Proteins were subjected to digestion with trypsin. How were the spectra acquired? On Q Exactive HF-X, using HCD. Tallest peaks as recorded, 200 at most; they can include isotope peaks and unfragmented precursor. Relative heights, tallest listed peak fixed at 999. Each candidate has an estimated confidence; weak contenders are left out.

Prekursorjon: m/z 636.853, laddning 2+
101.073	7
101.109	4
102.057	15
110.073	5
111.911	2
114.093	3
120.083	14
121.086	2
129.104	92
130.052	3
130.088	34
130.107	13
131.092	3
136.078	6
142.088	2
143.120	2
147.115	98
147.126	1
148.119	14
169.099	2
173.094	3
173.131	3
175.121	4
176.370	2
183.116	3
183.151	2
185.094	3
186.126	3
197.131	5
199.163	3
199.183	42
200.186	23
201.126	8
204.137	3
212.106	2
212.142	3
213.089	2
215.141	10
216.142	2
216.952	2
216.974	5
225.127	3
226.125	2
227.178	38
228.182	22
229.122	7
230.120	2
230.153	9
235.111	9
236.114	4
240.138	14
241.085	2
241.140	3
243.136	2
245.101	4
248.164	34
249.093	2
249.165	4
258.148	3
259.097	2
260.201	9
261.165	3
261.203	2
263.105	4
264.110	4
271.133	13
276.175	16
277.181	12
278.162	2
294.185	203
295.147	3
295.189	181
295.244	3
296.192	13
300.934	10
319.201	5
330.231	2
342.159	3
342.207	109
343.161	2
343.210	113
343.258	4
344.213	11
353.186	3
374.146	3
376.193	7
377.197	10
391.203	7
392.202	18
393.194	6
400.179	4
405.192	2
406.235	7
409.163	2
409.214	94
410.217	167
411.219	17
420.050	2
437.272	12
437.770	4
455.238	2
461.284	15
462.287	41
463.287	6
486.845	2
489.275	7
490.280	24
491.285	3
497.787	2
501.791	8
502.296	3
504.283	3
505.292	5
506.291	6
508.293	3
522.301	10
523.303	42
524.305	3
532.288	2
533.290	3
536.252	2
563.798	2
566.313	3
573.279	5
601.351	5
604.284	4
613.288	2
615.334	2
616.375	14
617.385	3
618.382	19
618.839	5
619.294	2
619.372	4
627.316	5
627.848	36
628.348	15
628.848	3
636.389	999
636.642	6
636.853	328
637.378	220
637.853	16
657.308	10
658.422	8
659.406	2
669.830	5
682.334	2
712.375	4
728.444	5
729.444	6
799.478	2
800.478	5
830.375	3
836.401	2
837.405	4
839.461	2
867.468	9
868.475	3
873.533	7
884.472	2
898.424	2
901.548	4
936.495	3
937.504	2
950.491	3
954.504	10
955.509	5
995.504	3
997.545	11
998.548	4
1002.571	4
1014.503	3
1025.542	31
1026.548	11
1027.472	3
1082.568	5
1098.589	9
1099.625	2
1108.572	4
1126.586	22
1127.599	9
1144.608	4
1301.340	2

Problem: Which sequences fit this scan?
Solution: [Formyl]-IEETRPLSATK [90%]

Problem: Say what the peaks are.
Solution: imm K 101.109; imm E 102.057; a1 114.093; y1-H2O 129.104; y1-NH3 130.088; y1-H2O M+1 130.107; y1-NH3 M+1 131.092; b1 142.088; y1 147.115; y1 M+1 148.119; y2-H2O 230.153; a2 243.136; y2 248.164; y2 M+1 249.165; b2 271.133; y3 319.201; b3 400.179; y4 406.235; y8++ 437.272; y8++ M+1 437.770; y9++ 501.791; y9++ M+1 502.296; b10++ 563.798; y10++ 566.313; y6 616.375; prec-H2O++ 627.848; prec-H2O++ M+1 628.348; prec-H2O++ M+2 628.848; prec++ 636.853; b7 867.468; b7 M+1 868.475; y8 873.533; b8-H2O 936.495; b8-H2O M+1 937.504; b8 954.504; b8 M+1 955.509; a9 997.545; a9 M+1 998.548; y9 1002.571; b9 1025.542; b9 M+1 1026.548; a10 1098.589; b10-H2O 1108.572; b10 1126.586; b10 M+1 1127.599

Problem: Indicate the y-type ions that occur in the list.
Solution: y1, y2, y3, y4, y6, y8, y9 and y10.

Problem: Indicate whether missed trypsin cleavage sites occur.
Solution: No, none.